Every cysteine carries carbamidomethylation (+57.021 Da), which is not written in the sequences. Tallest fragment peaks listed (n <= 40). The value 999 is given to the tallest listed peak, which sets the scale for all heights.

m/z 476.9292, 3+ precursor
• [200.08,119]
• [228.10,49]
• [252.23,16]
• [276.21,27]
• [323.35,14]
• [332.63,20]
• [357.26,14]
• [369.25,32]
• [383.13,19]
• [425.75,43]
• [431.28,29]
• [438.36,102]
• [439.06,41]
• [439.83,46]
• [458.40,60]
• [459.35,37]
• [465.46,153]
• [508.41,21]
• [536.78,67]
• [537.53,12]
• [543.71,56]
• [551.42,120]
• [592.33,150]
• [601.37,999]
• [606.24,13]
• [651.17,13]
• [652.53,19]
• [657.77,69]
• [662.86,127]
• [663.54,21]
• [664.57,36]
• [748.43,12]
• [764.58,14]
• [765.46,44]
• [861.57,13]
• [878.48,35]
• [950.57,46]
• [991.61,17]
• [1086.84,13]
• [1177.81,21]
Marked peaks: y10++ 601.37, y10-H2O++ 592.33, y4 551.42, a2 200.08, y3 438.36, y9++ 536.78, b2 228.10, b7 765.46, y5 664.57, b8 878.48, y8++ 508.41, b10 1177.81, b9 991.61, y2 252.23, b3 357.26
First choice: NIEGHDVLLWK[+8.0142]P
Est. probability: 99%
Runners-up: none
Modified residues: a heavy SILAC label on K11
Elemental formula: C60[13C]6H101N15[15N]2O18
Error: +0.4 ppm
Matched intensity: 66%
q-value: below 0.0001
Protein match: Uncharacterized N-acetyltransferase SAV1176 (SAV1176, Q931T2)
Location: 135-146
Organism: Staphylococcus aureus
Measured neutral mass: 1427.766 Da

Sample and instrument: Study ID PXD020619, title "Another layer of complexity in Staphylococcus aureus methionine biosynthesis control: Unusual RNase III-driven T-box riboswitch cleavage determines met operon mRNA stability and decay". The specimen is from Staphylococcus aureus subsp. aureus str. Newman. Sample conditions: strain: Newman; material: cells; medium: chemically defined medium without methionine; treatment: methionine addition after methionine deprivation; dose: 10 mM methionine. Peptides were produced with trypsin as the protease. MS2 resolution: low (0.5 m/z tolerance).